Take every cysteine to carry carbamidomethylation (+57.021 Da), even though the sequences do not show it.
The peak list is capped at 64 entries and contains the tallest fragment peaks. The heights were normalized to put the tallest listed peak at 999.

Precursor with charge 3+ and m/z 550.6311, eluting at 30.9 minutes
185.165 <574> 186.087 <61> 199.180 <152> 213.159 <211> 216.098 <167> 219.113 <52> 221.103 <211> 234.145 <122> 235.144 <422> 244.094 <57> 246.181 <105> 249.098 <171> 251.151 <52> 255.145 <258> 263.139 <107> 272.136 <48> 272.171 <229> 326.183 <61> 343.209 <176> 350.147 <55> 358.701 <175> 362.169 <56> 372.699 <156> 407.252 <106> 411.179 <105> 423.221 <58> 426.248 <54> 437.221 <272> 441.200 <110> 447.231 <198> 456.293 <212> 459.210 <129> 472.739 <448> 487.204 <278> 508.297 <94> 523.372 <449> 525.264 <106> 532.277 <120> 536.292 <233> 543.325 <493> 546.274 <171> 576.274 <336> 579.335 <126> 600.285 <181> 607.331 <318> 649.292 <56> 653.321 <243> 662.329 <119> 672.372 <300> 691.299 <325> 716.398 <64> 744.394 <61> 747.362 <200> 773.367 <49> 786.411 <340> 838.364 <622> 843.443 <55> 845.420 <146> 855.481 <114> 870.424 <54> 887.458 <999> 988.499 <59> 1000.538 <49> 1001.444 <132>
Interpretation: RLHEAHEAFVDVVK [firm]
Modified residues: none
Mass error: +1.8 ppm
Cleavages seen: 9 of 13
Organism: Leishmania mexicana
Neutral mass: 1648.871 Da
Peaks accounted for: {"246.181": "y2", "372.699": "b6(2+)", "407.252": "b3", "437.221": "b7(2+)", "472.739": "b8(2+)", "508.297": "a4", "536.292": "b4", "546.274": "b9(2+)", "579.335": "a5", "607.331": "b5", "653.321": "b11(2+)", "716.398": "a6", "744.394": "b6"}

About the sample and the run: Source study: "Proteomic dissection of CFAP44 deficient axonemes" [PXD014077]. The sample originates from Leishmania mexicana MHOM/GT/2001/U1103. Protein digestion was performed with trypsin. Instrument: Q Exactive, HCD.